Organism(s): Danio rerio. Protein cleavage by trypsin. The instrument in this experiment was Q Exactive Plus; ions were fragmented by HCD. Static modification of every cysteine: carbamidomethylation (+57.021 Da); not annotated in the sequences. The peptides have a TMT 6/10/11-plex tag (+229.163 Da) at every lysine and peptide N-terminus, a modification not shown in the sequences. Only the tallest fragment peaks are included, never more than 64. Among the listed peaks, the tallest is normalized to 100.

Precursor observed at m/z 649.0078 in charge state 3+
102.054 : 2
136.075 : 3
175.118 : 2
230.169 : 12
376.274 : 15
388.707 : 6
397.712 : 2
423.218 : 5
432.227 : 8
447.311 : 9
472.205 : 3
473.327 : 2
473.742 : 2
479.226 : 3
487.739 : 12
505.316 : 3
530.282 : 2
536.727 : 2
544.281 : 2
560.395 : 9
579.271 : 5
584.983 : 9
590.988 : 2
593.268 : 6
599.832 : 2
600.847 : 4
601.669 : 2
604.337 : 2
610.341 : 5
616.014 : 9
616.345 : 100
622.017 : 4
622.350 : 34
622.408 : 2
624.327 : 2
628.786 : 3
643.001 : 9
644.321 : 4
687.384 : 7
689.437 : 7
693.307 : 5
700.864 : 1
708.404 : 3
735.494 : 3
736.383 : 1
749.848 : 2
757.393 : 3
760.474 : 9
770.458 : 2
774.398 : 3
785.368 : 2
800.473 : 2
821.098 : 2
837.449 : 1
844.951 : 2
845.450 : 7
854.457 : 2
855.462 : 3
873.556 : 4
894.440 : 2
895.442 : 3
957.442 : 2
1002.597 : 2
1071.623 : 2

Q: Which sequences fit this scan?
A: SDTSRS[+79.9663]ELAELAK (95%)

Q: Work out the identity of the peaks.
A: 102.054 imm(E); 230.169 intact tag; 376.274 y1; 388.707 b5^2+; 423.218 b6-H3PO4^2+; 432.227 b2; 447.311 y2; 472.205 b6^2+; 487.739 b7-H3PO4^2+; 536.727 b7^2+; 544.281 b8-H3PO4^2+; 560.395 y3; 593.268 b8^2+; 616.345 precursor-H3PO4^3+; 628.786 b9^2+; 643.001 precursor-H2O^3+; 644.321 b10-H3PO4^2+; 689.437 y4; 693.307 b10^2+; 700.864 b11-H3PO4^2+; 708.404 y11-H3PO4^2+; 736.383 b12-H3PO4^2+; 749.848 b11^2+; 757.393 y11^2+; 760.474 y5; 785.368 b12^2+; 873.556 y6; 1002.597 y7; 1071.623 y8-H3PO4

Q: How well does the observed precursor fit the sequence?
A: The calculated m/z equals 649.0063; accordingly, the error equals +2.3 ppm.

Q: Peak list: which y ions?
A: y1, y2, y3, y4, y5, y6, y7 and y11.

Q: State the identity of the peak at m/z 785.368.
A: The m/z 785.368 peak is b12^2+, meaning the first 12 residues (SDTSRSELAELA), charge 2+.